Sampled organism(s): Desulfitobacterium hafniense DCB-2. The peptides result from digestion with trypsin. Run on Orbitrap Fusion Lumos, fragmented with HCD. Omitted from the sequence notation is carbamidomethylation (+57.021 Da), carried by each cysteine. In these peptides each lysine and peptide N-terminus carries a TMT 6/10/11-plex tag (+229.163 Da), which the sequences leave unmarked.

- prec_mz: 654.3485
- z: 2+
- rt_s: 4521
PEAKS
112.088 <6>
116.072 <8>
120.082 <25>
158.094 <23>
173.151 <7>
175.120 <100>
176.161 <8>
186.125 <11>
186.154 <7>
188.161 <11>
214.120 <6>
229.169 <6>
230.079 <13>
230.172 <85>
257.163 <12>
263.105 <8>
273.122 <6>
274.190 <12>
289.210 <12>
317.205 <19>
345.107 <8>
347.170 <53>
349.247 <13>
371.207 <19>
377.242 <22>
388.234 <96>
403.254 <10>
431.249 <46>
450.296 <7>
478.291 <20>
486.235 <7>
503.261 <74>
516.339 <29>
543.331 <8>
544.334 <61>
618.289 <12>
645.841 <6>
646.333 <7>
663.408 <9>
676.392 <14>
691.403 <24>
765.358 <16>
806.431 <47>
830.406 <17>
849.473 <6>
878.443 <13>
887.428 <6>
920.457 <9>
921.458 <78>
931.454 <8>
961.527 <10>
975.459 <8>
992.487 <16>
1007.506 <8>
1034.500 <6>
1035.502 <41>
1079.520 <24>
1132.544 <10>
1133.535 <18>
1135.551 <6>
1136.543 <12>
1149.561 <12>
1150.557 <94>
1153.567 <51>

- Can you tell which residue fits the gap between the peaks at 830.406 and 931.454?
  Between the peaks lies a gap of 101.048, matching threonine (T), for which the residue mass is 101.048.

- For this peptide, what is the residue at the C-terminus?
  It is arginine (R).

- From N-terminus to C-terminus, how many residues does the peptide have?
  It has 10 residues.

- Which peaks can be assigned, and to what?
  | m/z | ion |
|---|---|
| 175.120 | y1 +R |
| 347.170 | y3 +GD |
| 830.406 | y8 |
| 931.454 | y9 +T |
| 377.242 | b1 +F |
| 478.291 | b2 +T |
| 676.392 | b4 +PT |
| 961.527 | b7 +IGD |
| 158.094 | y1-NH3 |
| 273.122 | y2-NH3 |
| 349.247 | a1 |
| 450.296 | a2 |
| 645.841 | p-NH3++ |
| 230.079 | int GDG |
| 345.107 | int GDGD |
| 112.088 | immonium R-NH3 |
| 120.082 | immonium F |
| 230.172 | whole tag |

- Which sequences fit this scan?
  * FTPTIGDGDR - 99%
Likely interfering peptide: SNLFDDNVR, charge 2, m/z 654.85; its peaks: y2 274.190, y3 388.234, b2 431.249, y4 503.261, b3 544.334, y5 618.289, b4 691.403, y6 765.358, b5 806.431, y7 878.443, b6 921.458, y8 992.487, b7 1035.502